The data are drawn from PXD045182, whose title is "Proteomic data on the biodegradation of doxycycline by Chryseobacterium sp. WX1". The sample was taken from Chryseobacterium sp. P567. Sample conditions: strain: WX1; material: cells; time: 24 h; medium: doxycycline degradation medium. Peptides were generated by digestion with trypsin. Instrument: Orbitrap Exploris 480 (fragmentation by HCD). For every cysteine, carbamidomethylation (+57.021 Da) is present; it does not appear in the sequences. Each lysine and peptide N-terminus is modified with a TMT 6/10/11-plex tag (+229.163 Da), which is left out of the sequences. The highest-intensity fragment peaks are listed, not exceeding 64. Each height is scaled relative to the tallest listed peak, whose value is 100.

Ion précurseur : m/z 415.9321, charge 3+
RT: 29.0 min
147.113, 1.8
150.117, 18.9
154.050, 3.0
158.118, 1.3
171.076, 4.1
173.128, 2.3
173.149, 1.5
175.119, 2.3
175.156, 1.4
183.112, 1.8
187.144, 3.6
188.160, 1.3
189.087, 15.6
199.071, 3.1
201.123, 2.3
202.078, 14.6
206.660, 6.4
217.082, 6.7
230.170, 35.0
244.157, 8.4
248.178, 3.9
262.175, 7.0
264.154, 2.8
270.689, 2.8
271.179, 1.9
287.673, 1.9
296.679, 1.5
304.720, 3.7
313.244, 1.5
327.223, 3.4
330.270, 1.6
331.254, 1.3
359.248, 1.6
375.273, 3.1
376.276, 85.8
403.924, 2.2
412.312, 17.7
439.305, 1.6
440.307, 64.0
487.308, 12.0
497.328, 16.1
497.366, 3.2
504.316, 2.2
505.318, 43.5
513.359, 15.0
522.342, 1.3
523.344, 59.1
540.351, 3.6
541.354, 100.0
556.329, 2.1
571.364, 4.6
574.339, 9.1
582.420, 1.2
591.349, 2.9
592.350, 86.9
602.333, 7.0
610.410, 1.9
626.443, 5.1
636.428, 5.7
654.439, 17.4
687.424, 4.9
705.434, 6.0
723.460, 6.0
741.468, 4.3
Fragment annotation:
541.354  b3
592.350  y3
376.276  y1
440.307  b2
523.344  b3-H2O
505.318  y2
230.170  whole tag
412.312  a2
654.439  b4
189.087  internal SE-CO
513.359  a3
487.308  y2-H2O
574.339  y3-H2O
244.157  y2-H2O++
217.082  internal SE
723.460  b5-H2O
705.434  y4
636.428  b4-H2O
626.443  a4
687.424  y4-H2O
741.468  b5
327.223  b1
199.071  internal SE-H2O
173.128  internal LS-CO
201.123  internal LS
287.673  y3-H2O++
183.112  internal LS-H2O
359.248  y1-NH3
296.679  y3++
Possible peptides:
#1 PLTLSEK: secure
Modifications: only the fixed ones; Calculated mass: 1244.7746 Da; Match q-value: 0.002; Stretches of unproven order: none